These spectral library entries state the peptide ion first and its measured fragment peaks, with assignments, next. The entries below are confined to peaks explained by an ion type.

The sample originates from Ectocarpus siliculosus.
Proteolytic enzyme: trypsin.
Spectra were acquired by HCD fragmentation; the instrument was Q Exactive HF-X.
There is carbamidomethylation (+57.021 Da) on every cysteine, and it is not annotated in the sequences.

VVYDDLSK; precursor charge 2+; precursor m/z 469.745
72.0815 87 V immonium
84.0814 22 K-NH3 immonium
86.0970 32 L/I immonium
129.1024 35 y1-H2O
130.0866 9 y1-NH3
136.0758 39 Y immonium
147.1129 14 y1
171.1492 100 a2
173.1280 2 int LS-CO
183.1132 2 int LS-H2O
199.1441 23 b2
201.1231 6 int LS
216.1350 4 y2-H2O
234.1449 19 y2
279.0975 3 int YD
316.1525 2 int DLS
344.1439 2 int DDL
347.2287 8 y3
394.1245 19 int YDD
462.2555 10 y4
507.2088 2 int YDDL
577.2839 7 y5
740.3445 33 y6
839.4164 6 y7
Confidence: 99%

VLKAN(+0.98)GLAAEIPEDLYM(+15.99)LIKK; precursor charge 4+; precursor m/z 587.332
185.1643 14 a2
213.1595 5 b2
244.0920 3 int AN(+0.98)G
272.1237 16 int AAE
275.2074 9 y2
342.1308 13 int PED
372.1858 7 int KAN(+0.98)G
384.7346 6 b8^2
385.2059 4 int LAAE
422.5672 5 y10^3
455.2144 7 int IPED
584.3380 11 b6
584.8140 6 y9^2
624.3404 4 y10-H2O^2
633.3444 100 y10^2
648.4095 6 y5
689.8829 11 y11^2
697.4241 18 b7
768.4651 20 b8
811.4726 6 y6
839.4882 7 b9
924.5545 5 y7
968.5375 10 b10
975.5818 5 y8-CH4SO
1039.5876 15 y8
1168.6239 7 y9
1201.6760 10 y10-CH4SO
1265.6802 29 y10
Confidence: 95%

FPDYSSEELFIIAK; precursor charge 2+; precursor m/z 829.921
120.0809 100 F immonium
129.1024 68 y1-H2O
130.0859 19 y1-NH3
136.0755 51 Y immonium
147.1130 35 y1
200.1394 11 y2-H2O
201.1233 14 y2-NH3
217.1343 26 a2
218.1506 37 y2
245.1292 11 b2
331.2345 20 y3
360.1561 20 b3
376.1503 22 int PDY
463.1795 7 int PDYS
591.3877 13 y5
756.3798 24 y13^2
962.5426 10 y8
1049.5734 18 y9
1068.4481 19 b9
1136.6075 29 y10
1215.5281 17 b10
1299.6671 20 y11
1414.6937 21 y12
Confidence: 99%

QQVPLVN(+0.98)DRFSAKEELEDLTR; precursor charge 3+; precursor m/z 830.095
175.1189 6 y1
183.1487 5 int PL-CO
211.1426 4 int PL
239.1143 11 b2-H2O
240.0968 16 b2-NH3
243.1329 2 int EL
257.1243 17 b2
338.1816 15 b3-H2O
339.1624 6 b3-NH3
356.1933 11 b3
389.2517 7 y3
504.2707 3 y4
711.6991 19 y18^3
797.4188 8 y13^2
824.0898 33 precursor-H2O^3
846.4182 2 y14-NH3^2
854.9278 17 y14^2
912.4474 6 y15^2
961.9813 6 y16^2
962.4749 9 y16^2 isotope
1004.4875 5 y8
1018.5204 5 y17^2
1058.5446 9 y18-NH3^2
1067.0448 100 y18^2
1108.0546 3 y19-NH3^2
1116.5857 20 y19^2
Confidence: 99%